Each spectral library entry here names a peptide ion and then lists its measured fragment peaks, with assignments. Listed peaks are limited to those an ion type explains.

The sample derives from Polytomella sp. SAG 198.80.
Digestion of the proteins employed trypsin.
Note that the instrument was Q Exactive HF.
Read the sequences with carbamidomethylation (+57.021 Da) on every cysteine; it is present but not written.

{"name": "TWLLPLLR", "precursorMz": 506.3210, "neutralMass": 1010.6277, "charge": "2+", "peak_mz": [159.0914, 175.1195, 260.1388, 271.1779, 288.1344, 324.2263, 481.3128, 498.3390, 611.4239, 724.5067], "height": [4, 3, 14, 2, 18, 2, 7, 34, 36, 100], "annotation": ["imm W", "y1", "a2", "y2-NH3", "b2", "internal-LLP", "y4-NH3", "y4", "y5", "y6"]}
Reliability: almost certain